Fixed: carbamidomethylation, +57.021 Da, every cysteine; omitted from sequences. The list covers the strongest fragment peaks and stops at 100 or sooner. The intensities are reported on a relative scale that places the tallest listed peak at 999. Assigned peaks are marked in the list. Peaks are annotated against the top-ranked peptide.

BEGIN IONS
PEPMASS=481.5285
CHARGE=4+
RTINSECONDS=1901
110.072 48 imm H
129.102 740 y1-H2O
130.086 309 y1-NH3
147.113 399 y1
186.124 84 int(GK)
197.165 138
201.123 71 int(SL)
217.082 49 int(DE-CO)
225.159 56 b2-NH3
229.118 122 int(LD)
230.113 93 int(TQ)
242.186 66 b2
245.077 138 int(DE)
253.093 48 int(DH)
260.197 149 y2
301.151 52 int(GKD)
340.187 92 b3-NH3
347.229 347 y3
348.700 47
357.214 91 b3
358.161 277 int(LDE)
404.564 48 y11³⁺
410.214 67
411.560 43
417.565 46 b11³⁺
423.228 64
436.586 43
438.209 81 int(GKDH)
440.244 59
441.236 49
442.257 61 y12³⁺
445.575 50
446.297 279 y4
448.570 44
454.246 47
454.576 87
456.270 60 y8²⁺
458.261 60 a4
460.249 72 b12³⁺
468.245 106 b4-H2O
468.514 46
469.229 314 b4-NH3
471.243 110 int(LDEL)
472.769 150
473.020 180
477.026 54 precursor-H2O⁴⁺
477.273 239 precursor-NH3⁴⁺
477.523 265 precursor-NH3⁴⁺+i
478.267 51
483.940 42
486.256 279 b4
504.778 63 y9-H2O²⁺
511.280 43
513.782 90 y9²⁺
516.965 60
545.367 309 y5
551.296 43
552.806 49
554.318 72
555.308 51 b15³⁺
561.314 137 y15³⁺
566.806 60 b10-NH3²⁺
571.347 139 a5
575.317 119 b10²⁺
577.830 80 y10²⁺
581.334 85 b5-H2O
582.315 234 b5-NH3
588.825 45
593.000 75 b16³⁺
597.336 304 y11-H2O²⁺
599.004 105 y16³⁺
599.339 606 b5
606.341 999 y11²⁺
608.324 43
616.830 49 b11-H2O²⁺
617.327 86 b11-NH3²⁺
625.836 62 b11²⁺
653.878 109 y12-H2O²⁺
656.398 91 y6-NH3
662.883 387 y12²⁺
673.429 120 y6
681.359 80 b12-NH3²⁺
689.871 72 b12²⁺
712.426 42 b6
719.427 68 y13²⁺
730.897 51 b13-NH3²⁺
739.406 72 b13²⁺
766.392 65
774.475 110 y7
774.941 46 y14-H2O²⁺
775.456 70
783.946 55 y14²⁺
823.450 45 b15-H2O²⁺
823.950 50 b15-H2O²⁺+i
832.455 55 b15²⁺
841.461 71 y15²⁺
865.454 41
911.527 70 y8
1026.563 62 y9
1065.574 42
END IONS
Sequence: KLDELLGKDHTQVVSLK (0.99)
Modifications: none | Molecular formula: C85H147N23O27 | Measured neutral mass: 1922.085 Da | Residues the ladder does not order: none

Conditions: Recorded for this sample: run type: standard. Method used for fragmentation: HCD. Material: synthetic peptides.